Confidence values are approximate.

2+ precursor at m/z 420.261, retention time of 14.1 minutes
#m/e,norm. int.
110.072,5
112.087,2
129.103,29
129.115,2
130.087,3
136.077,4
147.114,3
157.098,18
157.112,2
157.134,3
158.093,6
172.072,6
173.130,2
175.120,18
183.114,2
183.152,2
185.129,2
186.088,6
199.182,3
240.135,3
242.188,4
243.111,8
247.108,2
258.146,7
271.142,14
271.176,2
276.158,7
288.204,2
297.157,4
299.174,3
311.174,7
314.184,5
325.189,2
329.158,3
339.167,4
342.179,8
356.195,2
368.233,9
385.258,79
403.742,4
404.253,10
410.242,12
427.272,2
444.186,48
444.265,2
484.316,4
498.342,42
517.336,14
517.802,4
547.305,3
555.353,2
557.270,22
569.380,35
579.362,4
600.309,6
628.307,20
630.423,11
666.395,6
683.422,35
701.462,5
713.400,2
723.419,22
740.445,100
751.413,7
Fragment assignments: 175.120 -> y1 +R | 288.204 -> y2 +L | 385.258 -> y3 +P | 498.342 -> y4 +L | 569.380 -> y5 +A | 683.422 -> y6 +N | 740.445 -> y7 +G | 157.098 -> b2 +VG | 271.142 -> b3 +N | 342.179 -> b4 +A | 158.093 -> y1-NH3 | 271.176 -> y2-NH3 | 368.233 -> y3-NH3 | 666.395 -> y6-NH3 | 723.419 -> y7-NH3 | 129.103 -> a2 | 314.184 -> a4 | 157.134 -> AL-CO internal | 172.072 -> GN internal | 185.129 -> AL internal | 186.088 -> NA internal | 243.111 -> GNA internal | 299.174 -> NAL internal | 356.195 -> GNAL internal | 112.087 -> imm R-NH3 | 129.115 -> imm R
Call: VGNALPLR
Probability correct: 99%
Modifications: none; Chemical formula: C37H66N12O10; Calculated monoisotopic mass: 838.5025 Da; Explained intensity: 65%; Protein: Large ribosomal subunit protein uL2 (rplB, A0A8S0WLR4); Neutral mass: 838.507 Da; Residues the ladder does not order: none
Further peaks fit a co-eluting peptide: RGDDLALLKEK [z=3] - 147.114 -> y1 | 276.158 -> y2 | 329.158 -> b3 | 404.253 -> y3 | 444.186 -> b4 | 517.336 -> y4 | 557.270 -> b5 | 628.307 -> b6 | 630.423 -> y5 | 701.462 -> y6

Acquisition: Organism: Acididesulfobacillus acetoxydans. Cells sonicated, proteins reduced, alkylated, captured by protein aggregation capture, trypsin digested, C8 cleanup; nanoLC EASY-nLC1000 C18 50 min gradient, Orbitrap Exploris 480 DDA, MaxQuant LFQ. Sample details: strain: DSM 29876; material: cells; medium: anoxic basal medium with glycerol and yeast extract; time: mid-exponential phase; treatment: nitrate as electron acceptor (20 mM nitrate). Digested with trypsin. Fragment spectra were generated by HCD and measured on Orbitrap Exploris 480.